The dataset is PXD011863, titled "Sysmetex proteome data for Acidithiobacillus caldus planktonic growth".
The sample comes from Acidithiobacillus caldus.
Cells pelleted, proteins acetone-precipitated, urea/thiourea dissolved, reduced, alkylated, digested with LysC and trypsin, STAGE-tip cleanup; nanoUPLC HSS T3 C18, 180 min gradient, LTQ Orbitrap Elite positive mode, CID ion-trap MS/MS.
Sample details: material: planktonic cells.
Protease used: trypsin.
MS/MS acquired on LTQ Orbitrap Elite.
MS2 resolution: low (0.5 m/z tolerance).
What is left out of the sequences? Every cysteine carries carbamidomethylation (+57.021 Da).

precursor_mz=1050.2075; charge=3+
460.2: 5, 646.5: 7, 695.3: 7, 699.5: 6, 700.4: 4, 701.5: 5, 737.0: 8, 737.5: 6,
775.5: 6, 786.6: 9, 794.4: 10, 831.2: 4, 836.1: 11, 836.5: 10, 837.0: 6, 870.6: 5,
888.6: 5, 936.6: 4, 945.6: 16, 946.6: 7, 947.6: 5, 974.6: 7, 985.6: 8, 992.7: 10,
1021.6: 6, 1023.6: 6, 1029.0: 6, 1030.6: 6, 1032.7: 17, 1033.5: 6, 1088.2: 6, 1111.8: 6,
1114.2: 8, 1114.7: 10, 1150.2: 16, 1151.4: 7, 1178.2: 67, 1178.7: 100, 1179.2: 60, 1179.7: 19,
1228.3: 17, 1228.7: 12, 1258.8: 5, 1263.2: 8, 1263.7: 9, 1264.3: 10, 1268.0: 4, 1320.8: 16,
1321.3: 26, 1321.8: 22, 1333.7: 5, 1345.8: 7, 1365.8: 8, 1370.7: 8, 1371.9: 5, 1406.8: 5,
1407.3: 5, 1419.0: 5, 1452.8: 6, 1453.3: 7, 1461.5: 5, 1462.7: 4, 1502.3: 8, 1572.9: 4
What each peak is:
y4 460.2
y7 775.5
b15^2 786.6
b16^2 836.1
y9 945.6
y9 isotope 946.6
b19^2 985.6
y10 1032.7
y10 isotope 1033.5
b10-NH3 1114.7
b23-H2O^2 1178.7
b11-NH3 1228.7
y13 or y26^2 1365.8
Candidates:
1. YALALNLEQDNVGAVVLGEFSGLEEGDVVK (prob. 90%)
PTMs: none
Precursor mass error: +1.0 ppm
Share of listed intensity explained: 29%
Bond coverage: 7 of 29